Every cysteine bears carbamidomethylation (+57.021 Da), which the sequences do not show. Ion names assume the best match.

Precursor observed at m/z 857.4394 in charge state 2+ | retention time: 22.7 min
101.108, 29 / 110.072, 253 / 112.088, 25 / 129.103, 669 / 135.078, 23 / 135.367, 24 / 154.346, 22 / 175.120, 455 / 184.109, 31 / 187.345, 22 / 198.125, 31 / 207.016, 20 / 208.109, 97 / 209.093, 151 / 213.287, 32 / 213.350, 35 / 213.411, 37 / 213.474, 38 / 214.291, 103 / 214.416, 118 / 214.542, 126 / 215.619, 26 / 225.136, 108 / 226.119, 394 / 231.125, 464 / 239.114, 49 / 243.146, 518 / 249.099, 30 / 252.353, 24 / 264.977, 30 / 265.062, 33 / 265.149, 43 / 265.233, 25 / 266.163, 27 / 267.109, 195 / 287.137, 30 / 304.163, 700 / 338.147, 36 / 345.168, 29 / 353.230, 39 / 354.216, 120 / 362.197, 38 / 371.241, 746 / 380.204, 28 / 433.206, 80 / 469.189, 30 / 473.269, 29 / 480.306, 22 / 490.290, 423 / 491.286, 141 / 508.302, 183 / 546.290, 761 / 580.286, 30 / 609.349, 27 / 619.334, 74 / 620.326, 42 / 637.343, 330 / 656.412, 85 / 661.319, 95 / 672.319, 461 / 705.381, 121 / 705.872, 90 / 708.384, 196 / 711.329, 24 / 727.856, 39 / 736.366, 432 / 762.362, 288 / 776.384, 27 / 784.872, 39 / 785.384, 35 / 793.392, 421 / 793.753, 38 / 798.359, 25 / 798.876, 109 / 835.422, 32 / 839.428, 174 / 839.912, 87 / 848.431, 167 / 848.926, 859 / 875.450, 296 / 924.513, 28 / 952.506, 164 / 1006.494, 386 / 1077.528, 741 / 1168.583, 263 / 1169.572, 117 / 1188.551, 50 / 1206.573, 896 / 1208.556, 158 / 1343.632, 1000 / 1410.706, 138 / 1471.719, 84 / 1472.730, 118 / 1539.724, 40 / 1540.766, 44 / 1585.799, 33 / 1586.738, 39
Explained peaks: 175.12 [y1 +R] | 304.16 [y2 +E] | 433.21 [y3 +E] | 546.29 [y4 +L] | 661.32 [y5 +D] | 762.36 [y6 +T] | 875.45 [y7 +I] | 1006.49 [y8 +M] | 1077.53 [y9 +A] | 1206.57 [y10 +E] | 1343.63 [y11 +H] | 672.32 [y11^2+] | 1471.72 [y12 +K] | 736.37 [y12^2+] | 793.39 [y13^2+ +N] | 243.15 [b2 +KN] | 371.24 [b3 +K] | 508.30 [b4 +H] | 637.34 [b5 +E] | 708.38 [b6 +A] | 839.43 [b7 +M] | 952.51 [b8 +I] | 1168.58 [b10 +TD] | 1410.71 [b12 +LE] | 287.14 [y2-NH3] | 1188.55 [y10-H2O] | 727.86 [y12-NH3^2+] | 784.87 [y13-NH3^2+] | 225.14 [b2-H2O] | 226.12 [b2-NH3] | 353.23 [b3-H2O] | 354.22 [b3-NH3] | 490.29 [b4-H2O] | 619.33 [b5-H2O] | 101.11 [a1] | 480.31 [a4] | 609.35 [a5] | 924.51 [a8] | 848.43 [precursor-H2O^2+] | 848.93 [precursor-NH3^2+] | 239.11 [int(HE-CO)] | 249.10 [int(HE-H2O)] | 266.16 [int(KH)] | 267.11 [int(HE)] | 338.15 [int(HEA)] | 380.20 [int(NKH)] | 469.19 [int(HEAM)] | 110.07 [imm(H)] | 112.09 [imm(R-NH3)] | 1472.73 [y12 isotope]
Interpretation: KNKHEAMITDLEER, very high, 99%
PTMs: none; Theoretical neutral mass: 1712.8516 Da; Error: +7.4 ppm; Intensity explained: 78%; Protein: Myosin-9 (MYH9, P35579); Location: 1022-1035

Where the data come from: This sample is of Homo sapiens origin. Recorded for this sample: strain: HUVEC; material: endothelial cell lysate immunoprecipitate; treatment: VEGF; time: 10 min; extract: control IP (mouse IgG); method: nanoLC-MS/MS Q Exactive, label-free DDA. The data were collected using HCD fragmentation.